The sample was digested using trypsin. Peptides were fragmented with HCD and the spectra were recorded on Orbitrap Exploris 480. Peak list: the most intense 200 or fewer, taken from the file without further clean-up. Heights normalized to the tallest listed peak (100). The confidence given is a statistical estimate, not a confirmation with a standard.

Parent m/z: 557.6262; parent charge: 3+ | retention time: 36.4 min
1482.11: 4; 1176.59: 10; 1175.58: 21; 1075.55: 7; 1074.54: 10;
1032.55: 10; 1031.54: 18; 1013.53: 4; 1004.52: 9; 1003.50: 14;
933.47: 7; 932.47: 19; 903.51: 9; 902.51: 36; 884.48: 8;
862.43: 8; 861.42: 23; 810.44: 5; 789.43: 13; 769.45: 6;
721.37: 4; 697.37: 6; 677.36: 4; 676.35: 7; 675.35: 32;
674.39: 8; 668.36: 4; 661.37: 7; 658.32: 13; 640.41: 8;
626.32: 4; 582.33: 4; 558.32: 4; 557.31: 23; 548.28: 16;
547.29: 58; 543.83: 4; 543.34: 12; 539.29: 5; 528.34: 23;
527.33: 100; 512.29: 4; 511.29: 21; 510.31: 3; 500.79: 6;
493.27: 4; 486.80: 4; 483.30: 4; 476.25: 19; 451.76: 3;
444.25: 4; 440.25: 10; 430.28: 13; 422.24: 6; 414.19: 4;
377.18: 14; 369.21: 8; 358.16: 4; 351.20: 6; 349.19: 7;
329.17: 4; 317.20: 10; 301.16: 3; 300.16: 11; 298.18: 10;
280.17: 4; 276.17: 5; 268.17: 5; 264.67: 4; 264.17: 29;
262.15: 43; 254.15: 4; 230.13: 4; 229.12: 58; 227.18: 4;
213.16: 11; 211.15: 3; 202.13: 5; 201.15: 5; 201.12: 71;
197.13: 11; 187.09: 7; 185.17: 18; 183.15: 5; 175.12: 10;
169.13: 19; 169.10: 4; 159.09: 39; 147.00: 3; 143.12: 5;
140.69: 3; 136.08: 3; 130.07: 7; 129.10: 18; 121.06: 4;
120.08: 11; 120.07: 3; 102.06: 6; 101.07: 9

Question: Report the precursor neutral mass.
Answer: 1669.857 Da, i.e. (m/z − 1.00728) × 3.

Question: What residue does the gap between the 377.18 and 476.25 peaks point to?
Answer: The step is 99.07; valine (V) has residue mass 99.07 and matches it.

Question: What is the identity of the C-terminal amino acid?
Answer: R, that is, arginine.

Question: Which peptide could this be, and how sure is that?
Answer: DLAPVTAAAWQAVDSR
How sure: confident, 99%

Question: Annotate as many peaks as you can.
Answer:
101.07  immonium Q
159.09  immonium W
169.10  internal AP
169.13  internal PV-CO
175.12  y1
197.13  internal PV
201.12  a2
202.13  a2 iso1
229.12  b2
230.13  b2 iso1
262.15  y2
268.17  internal APV
280.17  internal PVT-H2O
298.18  internal PVT
300.16  b3
301.16  b3 iso1
329.17  y6-H2O 2+
369.21  internal APVT
377.18  y3
440.25  internal PVTAA
476.25  y4
511.29  internal PVTAAA
512.29  internal PVTAAA iso1
547.29  y5
658.32  y6-NH3
668.36  b7
675.35  y6
676.35  y6 iso1
677.36  y6 iso2
810.44  b9
861.42  y7
862.43  y7 iso1
932.47  y8
933.47  y8 iso1
1003.50  y9
1074.54  y10
1075.55  y10 iso1
1175.58  y11
1176.59  y11 iso1
Apparently also in the isolation window: FKVLGELDELPLAAR/3 at m/z 557.66, with b2 276.17, y3 317.20, y4 430.28, y5 527.33, y6 640.41, b6 674.39, y8 884.48